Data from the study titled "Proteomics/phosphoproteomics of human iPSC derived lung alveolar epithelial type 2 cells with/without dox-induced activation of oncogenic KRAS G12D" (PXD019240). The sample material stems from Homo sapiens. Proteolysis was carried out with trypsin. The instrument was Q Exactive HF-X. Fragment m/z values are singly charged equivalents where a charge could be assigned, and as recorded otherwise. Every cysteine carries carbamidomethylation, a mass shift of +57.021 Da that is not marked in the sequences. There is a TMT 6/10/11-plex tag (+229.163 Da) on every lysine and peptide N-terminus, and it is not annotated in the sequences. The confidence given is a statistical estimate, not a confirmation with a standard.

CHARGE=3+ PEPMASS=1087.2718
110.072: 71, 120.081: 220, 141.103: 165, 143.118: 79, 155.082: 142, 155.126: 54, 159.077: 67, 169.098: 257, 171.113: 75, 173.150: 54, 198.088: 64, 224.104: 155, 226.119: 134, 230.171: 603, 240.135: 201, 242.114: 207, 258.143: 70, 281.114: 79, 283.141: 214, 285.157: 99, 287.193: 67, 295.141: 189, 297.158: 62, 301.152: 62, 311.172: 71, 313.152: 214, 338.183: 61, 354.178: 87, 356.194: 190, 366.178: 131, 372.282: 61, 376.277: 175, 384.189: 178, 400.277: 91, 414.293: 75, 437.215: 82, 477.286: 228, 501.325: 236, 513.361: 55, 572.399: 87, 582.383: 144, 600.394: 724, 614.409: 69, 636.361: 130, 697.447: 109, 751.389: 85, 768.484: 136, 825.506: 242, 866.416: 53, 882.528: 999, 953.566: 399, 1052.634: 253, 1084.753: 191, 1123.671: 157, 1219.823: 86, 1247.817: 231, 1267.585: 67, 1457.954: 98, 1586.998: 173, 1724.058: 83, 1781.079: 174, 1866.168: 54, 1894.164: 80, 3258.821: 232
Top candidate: GILTLKYPIEHGIVTNWDDMEK, probability 99%
Share of listed intensity explained: 37%
Assignments: y1 (376.277), y3 (636.361), y4 (751.389), y5 (866.416), y8 (1267.585), b1 (287.193), b2 (400.277), b3 (513.361), b4 (614.409), b6 (1084.753), b7 (1247.817), b9 (1457.954), b10 (1586.998), b11 (1724.058), b12 (1781.079), b13 (1894.164), b12-NH3++ (882.528), a2 (372.282), a7 (1219.823), a13 (1866.168), internal-IEHG (437.215), internal-TLK (572.399), imm H (110.072), intact tag (230.171)